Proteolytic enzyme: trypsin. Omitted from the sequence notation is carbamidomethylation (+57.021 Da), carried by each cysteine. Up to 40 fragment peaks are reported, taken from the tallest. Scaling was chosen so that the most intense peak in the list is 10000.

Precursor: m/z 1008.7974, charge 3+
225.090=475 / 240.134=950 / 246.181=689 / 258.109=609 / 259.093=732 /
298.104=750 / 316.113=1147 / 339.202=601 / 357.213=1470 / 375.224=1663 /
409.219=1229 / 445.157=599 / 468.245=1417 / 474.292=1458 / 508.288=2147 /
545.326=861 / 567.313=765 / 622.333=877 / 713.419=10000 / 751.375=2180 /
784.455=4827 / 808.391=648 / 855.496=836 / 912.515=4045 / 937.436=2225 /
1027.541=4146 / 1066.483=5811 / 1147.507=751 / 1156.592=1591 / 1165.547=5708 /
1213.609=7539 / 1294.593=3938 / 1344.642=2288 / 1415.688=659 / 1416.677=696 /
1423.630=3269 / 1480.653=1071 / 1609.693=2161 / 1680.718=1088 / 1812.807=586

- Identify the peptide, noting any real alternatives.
  HSAIVNEGEEVEEGEAMGEDGAAPAAVEVK
Probability correct: 99%

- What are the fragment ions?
  713.42 (y7), 1213.61 (y13), 1066.48 (b10), 1165.55 (b11), 784.46 (y8), 1027.54 (y11), 912.52 (y10), 1294.59 (b12), 1423.63 (b13), 1344.64 (y14), 937.44 (b9), 751.38 (b7), 1609.69 (b15), 508.29 (b5), 375.22 (y3), 1156.59 (y12), 357.21 (y7²⁺), 474.29 (y4), 468.25 (int. PAAVE), 409.22 (b4), 316.11 (int. EGE), 1680.72 (b16), 1480.65 (b14), 240.13 (int. AAP), 622.33 (b6), 545.33 (y5), 855.50 (y9), 567.31 (int. PAAVEV), 298.10 (int. EGE-H2O), 259.09 (int. EE), 246.18 (y2), 1415.69 (y15), 808.39 (b8), 258.11 (int. GEA), 339.20 (int. PAAV), 445.16 (int. EGEE)

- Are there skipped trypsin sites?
  There are none.

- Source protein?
  Survival Motor Neuron Gemin2-binding domain-containing protein (SMACR_02407, A0A8S8ZEB5), residues 105 to 134.

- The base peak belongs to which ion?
  m/z: 713.419 | Ion: y7 | Description: the last 7 residues (PAAVEVK), charge 1+

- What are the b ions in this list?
  b4, b5, b6, b7, b8, b9, b10, b11, b12, b13, b14, b15 and b16.